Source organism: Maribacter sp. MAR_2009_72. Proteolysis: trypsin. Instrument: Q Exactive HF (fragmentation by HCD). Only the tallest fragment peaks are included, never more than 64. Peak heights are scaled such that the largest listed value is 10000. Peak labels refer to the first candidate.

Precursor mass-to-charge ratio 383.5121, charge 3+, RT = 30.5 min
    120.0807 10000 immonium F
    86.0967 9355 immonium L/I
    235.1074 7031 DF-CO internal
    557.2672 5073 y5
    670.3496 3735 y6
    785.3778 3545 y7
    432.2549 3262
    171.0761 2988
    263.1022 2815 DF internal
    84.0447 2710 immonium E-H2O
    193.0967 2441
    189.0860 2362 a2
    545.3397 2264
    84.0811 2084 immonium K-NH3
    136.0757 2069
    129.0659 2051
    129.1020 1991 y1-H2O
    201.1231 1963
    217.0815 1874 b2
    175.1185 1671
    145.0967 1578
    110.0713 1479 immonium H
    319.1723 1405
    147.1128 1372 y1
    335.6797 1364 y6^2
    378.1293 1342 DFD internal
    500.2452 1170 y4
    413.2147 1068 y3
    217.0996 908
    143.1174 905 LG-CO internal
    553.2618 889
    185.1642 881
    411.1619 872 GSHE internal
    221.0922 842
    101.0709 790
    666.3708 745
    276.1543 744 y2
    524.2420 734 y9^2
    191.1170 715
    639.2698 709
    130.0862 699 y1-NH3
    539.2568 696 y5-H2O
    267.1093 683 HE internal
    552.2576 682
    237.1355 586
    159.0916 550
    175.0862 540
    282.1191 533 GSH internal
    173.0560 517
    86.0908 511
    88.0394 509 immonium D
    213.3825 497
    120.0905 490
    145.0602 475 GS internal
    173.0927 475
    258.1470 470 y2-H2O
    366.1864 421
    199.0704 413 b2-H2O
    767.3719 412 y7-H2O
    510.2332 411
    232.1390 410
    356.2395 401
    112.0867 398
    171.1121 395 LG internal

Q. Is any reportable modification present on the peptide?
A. No modifications to list.

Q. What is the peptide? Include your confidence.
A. TDFDLGSHEK
Probability: 99%